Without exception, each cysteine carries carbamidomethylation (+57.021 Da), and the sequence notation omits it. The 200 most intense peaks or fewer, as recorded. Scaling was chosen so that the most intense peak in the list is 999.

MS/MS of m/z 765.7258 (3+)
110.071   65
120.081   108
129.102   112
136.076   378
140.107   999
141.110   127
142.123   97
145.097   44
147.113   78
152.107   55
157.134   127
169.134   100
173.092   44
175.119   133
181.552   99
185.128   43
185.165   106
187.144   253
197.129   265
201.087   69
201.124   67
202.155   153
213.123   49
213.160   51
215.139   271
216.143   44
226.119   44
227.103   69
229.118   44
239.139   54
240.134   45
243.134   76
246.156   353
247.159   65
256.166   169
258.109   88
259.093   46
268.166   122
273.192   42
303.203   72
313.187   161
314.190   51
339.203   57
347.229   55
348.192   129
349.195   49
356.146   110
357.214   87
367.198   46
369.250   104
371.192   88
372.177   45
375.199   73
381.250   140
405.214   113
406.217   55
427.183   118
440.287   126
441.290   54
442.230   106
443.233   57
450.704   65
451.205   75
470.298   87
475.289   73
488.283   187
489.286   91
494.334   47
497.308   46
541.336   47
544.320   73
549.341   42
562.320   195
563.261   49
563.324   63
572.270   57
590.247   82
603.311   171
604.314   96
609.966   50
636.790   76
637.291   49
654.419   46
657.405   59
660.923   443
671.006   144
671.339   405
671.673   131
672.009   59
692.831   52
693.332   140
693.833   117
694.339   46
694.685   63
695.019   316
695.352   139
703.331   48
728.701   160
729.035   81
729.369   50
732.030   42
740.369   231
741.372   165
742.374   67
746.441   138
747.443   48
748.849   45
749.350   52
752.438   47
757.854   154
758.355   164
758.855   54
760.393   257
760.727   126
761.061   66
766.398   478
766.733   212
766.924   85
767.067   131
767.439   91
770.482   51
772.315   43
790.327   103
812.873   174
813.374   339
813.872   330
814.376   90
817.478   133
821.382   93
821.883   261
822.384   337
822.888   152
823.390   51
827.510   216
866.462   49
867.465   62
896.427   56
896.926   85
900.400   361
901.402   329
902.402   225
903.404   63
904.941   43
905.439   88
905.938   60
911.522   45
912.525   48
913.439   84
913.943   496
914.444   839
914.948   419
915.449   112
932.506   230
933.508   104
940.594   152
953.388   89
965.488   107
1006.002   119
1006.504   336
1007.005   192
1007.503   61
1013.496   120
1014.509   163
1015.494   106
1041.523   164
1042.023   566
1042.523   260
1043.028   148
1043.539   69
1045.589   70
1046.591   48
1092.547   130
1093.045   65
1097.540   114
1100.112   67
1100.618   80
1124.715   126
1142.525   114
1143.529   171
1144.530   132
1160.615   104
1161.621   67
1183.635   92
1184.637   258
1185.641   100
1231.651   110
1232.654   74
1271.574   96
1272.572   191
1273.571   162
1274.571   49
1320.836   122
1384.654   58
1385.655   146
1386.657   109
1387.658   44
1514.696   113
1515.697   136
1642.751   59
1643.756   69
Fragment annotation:
* 175.119 = y1
* 246.156 = y2
* 375.199 = y3
* 488.283 = y4
* 603.311 = y5
* 740.369 = y6
* 900.400 = y7
* 450.704 = y7 2+
* 1142.525 = y9
* 1271.574 = y10
* 1384.654 = y11
* 692.831 = y11 2+
* 821.382 = y13 2+
* 913.439 = y14 2+
* 215.139 = b2
* 470.298 = b4
* 654.419 = b5
* 911.522 = b7
* 812.873 = y13-NH3 2+
* 197.129 = b2-H2O
* 268.166 = b3-H2O
* 187.144 = a2
* 110.071 = immonium H
* 216.143 = b2 M+1
* 247.159 = y2 M+1
* 489.286 = y4 M+1
* 604.314 = y5 M+1
* 741.372 = y6 M+1
* 742.374 = y6 M+2
* 813.374 = y13-NH3 2+ M+1
* 813.872 = y13-NH3 2+ M+2
* 814.376 = y13-NH3 2+ M+3
* 901.402 = y7 M+1
* 902.402 = y7 M+2
* 903.404 = y7 M+3
* 912.525 = b7 M+1
Top hit: LTAK(+56.03)K(+56.03)QELEEICHDLEAR
Chance of being right: 90%
Runners-up: nothing close
Calculated mass: 2294.1576 Da | Error: -0.9 ppm | Cleavages seen: 13 of 17 | Protein match: Myosin-9 (MYH9, P35579) | Position in protein: 906-923 | Stretches of unproven order: L1-T2, A3-K4, Q6-E7, E10-I11

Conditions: The study covers Escherichia coli and Homo sapiens. The sample: strain: A549; material: cells; treatment: 4% formaldehyde fixation; dose: 1 mM labeling reagent; time: 30 min labeling; medium: Ham's F-12K with 10% FBS. The digest was prepared with trypsin. Spectra from Orbitrap Eclipse, fragmentation method HCD.